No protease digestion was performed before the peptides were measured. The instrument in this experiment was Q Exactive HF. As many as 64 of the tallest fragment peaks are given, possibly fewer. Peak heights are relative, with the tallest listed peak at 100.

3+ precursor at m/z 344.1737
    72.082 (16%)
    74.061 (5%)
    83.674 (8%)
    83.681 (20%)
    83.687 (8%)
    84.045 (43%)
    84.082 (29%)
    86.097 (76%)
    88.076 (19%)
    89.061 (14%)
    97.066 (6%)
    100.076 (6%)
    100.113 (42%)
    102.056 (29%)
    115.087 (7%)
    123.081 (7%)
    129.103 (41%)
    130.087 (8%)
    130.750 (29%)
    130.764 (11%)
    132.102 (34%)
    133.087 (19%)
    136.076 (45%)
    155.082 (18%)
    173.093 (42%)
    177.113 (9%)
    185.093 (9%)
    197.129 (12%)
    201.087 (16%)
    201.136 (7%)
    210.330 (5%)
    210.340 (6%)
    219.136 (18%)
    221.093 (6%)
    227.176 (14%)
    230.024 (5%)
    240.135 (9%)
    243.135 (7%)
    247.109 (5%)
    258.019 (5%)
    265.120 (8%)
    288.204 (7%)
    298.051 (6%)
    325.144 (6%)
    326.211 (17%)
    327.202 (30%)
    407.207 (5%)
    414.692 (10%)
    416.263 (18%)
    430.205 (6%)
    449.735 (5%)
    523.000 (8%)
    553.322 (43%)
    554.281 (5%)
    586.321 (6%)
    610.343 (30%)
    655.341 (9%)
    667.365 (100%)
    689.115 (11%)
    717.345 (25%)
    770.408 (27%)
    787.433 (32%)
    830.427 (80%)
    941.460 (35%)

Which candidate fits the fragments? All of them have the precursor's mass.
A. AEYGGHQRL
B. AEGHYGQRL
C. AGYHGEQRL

It's A: AEYGGHQRL. Matching b and y ions: 8 for A, 5 for B and 3 for C.

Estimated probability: 99%
Fragment assignments:
mz,ion
132.102,y1
288.204,y2
416.263,y3
553.322,y4
610.343,y5
667.365,y6
830.427,y7
201.087,b2
407.207,y7-NH3^2
941.460,y8-H2O
173.093,a2
221.093,internal-YG
84.045,Imm-E-H2O
86.097,Imm-L/I
102.056,Imm-E
136.076,Imm-Y